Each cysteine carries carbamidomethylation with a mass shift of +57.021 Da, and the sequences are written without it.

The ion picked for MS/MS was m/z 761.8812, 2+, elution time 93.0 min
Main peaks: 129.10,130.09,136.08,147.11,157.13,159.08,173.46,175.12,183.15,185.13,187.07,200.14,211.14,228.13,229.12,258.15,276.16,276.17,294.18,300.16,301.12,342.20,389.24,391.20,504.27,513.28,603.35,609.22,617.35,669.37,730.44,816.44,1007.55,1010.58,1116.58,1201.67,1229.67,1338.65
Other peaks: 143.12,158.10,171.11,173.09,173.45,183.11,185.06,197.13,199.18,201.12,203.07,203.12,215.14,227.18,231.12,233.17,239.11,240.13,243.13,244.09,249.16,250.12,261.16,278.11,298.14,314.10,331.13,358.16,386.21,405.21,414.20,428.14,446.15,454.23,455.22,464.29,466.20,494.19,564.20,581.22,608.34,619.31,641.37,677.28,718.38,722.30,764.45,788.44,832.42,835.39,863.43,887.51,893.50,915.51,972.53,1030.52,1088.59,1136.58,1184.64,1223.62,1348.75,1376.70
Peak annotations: 147.11 (y1 +K), 276.16 (y2 +E), 389.24 (y3 +I), 504.27 (y4 +D), 617.35 (y5 +L), 730.44 (y6 +L), 893.50 (y7 +Y), 1007.55 (y8 +N), 1136.58 (y9 +E), 1223.62 (y10 +S), 1338.65 (y11 +D), 185.13 (b2 +AI), 300.16 (b3 +D), 129.10 (y1-H2O), 130.09 (y1-NH3), 258.15 (y2-H2O), 157.13 (a2), 331.13 (int SEN), 342.20 (int LLD), 358.16 (int DIE), 391.20 (int NYL), 446.15 (int DSEN), 494.19 (int SENY), 136.08 (imm(Y))
Ranking:
* AIDSENYLLDIEK | 0.90
Elemental formula: C67H107N15O25 | Precursor error: -5.5 ppm | Explained intensity: 39% | Bond coverage: 11 of 12 | Protein: TIGR02687 family protein (HMPREF0397_1327, D5RDP2) | Residues: 93-105 | Organism: Fusobacterium nucleatum | Order not shown by the fragments: A1-I2
Probably mixed in: RLGADGVFVGSGIFK (2+), giving 294.18 (y2), 464.29 (y4), 513.28 (b5), 608.34 (y6), 669.37 (b7), 816.44 (b8), 915.51 (b9), 972.53 (b10), 1116.58 (b12), 1229.67 (b13)

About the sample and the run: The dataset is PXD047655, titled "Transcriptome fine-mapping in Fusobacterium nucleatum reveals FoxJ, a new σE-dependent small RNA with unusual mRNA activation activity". Organism: Fusobacterium nucleatum subsp. nucleatum ATCC 23726. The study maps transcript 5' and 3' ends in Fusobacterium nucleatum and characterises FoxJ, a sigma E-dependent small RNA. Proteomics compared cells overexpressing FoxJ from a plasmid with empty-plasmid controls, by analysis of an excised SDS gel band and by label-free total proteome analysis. Sample conditions: strain: ATCC 23726; material: cells; genome: NZ_CP028109.1. The enzyme used for digestion was trypsin. Acquisition details: instrument Orbitrap Fusion, fragmentation HCD.